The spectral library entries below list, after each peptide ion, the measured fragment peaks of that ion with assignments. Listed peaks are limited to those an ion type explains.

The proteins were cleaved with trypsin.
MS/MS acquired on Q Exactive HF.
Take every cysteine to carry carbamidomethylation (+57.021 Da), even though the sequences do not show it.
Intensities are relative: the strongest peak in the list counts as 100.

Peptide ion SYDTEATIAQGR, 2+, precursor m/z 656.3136
223.108;100 [a2]
716.406;49 [y7]
1061.522;44 [y10]
645.367;35 [y6]
431.236;31 [y4]
845.448;29 [y8]
946.488;24 [y9]
251.102;20 [b2]
544.318;19 [y5]
366.130;13 [b3]
1043.515;10 [y10-H2O]
360.199;9 [y3]
217.082;9 [internal DT]
232.140;8 [y2]
175.119;7 [y1]
189.086;4 [internal DT-CO]
279.097;4 [internal YD]
199.072;4 [internal DT-H2O]
467.179;3 [b4]
414.210;3 [y4-NH3]
302.134;3 [internal TEA]
827.432;3 [y8-H2O]
449.165;2 [b4-H2O]
231.099;2 [internal TE]
417.164;2 [internal DTEA]
213.087;2 [internal TE-H2O]
203.102;2 [internal TE-CO]
Posterior probability: 0.99